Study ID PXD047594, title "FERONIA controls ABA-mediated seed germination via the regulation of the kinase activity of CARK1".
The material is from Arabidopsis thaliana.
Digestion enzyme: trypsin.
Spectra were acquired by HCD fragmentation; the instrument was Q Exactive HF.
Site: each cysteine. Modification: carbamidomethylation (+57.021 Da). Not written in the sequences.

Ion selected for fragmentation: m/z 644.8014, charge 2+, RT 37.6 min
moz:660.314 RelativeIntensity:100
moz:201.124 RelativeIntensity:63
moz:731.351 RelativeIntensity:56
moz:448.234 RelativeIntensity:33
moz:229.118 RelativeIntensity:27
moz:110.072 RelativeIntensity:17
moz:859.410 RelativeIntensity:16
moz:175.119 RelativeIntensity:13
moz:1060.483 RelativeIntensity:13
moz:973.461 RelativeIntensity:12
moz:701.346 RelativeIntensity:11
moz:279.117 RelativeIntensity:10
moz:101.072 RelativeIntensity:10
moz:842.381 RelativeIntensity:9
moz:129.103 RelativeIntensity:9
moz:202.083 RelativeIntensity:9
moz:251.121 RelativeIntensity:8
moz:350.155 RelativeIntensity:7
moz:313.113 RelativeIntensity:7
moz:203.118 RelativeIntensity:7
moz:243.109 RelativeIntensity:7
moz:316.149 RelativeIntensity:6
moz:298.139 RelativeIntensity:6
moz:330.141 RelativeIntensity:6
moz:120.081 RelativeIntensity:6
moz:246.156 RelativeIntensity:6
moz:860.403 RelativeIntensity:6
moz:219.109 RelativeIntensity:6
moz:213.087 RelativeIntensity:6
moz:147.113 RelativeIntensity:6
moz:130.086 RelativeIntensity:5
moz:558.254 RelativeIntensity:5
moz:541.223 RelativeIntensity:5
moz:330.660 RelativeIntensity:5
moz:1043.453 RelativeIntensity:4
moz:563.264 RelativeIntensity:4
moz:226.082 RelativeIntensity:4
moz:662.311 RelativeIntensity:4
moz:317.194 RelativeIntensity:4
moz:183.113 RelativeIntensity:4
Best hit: DLSNQAPDMAAR
Estimated confidence: confident, 99%
Modifications: none
Calculated monoisotopic mass: 1287.5877 Da
Precursor error: +0.4 ppm
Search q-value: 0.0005
Measured neutral mass: 1287.588 Da
Cleavage: one end was not made by the enzyme
Marked peaks: 101.072 -> Imm-Q, 175.119 -> y1, 201.124 -> a2, 202.083 -> int SN, 213.087 -> int PD, 229.118 -> b2, 243.109 -> int NQ, 246.156 -> y2, 298.139 -> b3-H2O, 316.149 -> b3, 317.194 -> y3, 330.141 -> int SNQ, 330.660 -> y6^2, 448.234 -> y4, 541.223 -> b5-NH3, 558.254 -> b5, 563.264 -> y5, 660.314 -> y6, 731.351 -> y7, 842.381 -> y8-NH3, 859.410 -> y8, 973.461 -> y9, 1043.453 -> b10, 1060.483 -> y10